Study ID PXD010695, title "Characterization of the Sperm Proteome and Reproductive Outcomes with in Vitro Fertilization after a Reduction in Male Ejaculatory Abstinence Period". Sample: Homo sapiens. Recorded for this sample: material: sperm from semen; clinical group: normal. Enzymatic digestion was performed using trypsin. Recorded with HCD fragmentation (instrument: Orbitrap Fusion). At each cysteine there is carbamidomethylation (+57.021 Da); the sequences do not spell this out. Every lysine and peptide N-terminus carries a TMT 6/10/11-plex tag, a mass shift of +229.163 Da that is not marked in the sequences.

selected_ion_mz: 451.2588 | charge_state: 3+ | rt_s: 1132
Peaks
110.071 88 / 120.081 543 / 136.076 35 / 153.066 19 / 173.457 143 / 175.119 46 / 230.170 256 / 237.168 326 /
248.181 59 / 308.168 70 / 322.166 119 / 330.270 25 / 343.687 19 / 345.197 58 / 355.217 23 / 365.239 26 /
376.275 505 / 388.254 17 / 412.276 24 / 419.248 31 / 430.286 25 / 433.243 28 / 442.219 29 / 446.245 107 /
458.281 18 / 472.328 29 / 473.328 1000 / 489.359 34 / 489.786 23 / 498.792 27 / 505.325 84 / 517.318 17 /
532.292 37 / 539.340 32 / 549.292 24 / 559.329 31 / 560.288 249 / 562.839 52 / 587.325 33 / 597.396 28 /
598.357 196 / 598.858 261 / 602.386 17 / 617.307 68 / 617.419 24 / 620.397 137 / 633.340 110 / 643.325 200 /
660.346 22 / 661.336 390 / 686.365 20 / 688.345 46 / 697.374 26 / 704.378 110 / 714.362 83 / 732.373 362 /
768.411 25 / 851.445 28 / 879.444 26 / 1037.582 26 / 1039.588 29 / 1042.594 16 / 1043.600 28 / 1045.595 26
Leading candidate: DTNTAFPK (secure, 99%)
Modified residues: only the fixed ones
Elemental formula: C55[13C]8H100N12[15N]2O18
Precursor error: -0.3 ppm
Explained intensity: 69%
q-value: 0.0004
From protein: Fibrous sheath-interacting protein 2 (FSIP2, Q5CZC0)
Residues: 6445-6452
Protein's organism: Homo sapiens
Observed mass: 1350.755 Da
Residues whose order the peaks leave open: none
Peak labels: 473.328 = y2 | 120.081 = imm(F) | 376.275 = y1 | 661.336 = b4 | 732.373 = b5 | 237.168 = y2++ | 230.170 = cleaved tag | 560.288 = b3 | 643.325 = b4-H2O | 620.397 = y3 | 633.340 = a4 | 704.378 = a5 | 446.245 = b2 | 714.362 = b5-H2O | 345.197 = b1 | 532.292 = a3 | 851.445 = a6 | 879.444 = b6 | 602.386 = y3-H2O